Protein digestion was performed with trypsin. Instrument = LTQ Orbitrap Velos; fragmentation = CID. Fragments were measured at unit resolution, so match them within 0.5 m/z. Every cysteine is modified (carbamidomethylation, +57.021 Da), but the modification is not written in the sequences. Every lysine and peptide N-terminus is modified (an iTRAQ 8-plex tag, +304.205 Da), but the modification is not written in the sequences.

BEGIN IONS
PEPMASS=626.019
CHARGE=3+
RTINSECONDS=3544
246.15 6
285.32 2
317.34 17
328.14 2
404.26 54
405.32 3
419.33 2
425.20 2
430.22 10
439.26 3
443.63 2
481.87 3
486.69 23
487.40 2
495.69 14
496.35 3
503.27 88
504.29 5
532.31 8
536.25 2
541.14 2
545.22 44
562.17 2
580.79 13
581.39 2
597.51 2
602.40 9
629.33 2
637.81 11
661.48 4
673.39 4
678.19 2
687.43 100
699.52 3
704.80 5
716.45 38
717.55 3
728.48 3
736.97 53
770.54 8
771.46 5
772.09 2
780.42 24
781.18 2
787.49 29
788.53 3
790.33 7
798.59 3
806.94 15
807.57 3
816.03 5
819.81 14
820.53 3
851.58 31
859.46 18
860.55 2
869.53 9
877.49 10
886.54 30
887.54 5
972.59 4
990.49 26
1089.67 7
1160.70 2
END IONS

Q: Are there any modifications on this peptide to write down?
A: The answer is no.

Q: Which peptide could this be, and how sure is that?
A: NIEESIVANVVSAAR [very high]

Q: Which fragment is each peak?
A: 687.43 is b(10)++ | 503.27 is y(5) | 404.26 is y(4) | 736.97 is b(11)++ | 545.22 is b(7)++ | 716.45 is y(7) | 851.58 is b(14)++ | 886.54 is y(9) | 787.49 is y(8) | 990.49 is b(6) | 780.42 is b(12)++ | 859.46 is b(5)-H2O | 317.34 is y(3) | 806.94 is b(13)-H2O++ | 580.79 is b(8)++ | 637.81 is b(9)++ | 877.49 is b(5) | 869.53 is y(9)-NH3 | 602.40 is y(6) | 532.31 is b(2) | 1089.67 is b(7) | 790.33 is b(4) | 246.15 is y(2) | 816.03 is b(13)++ | 887.54 is y(9) isotope | 661.48 is b(3) | 972.59 is b(6)-H2O | 788.53 is y(8) isotope | 717.55 is y(7) isotope | 405.32 is y(4) isotope | 419.33 is b(1) | 860.55 is b(5)-H2O isotope | 1160.70 is b(8)

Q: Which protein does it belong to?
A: Synaptopodin-2 (Synpo2, D4A702, Rattus norvegicus), residues 1150 to 1164.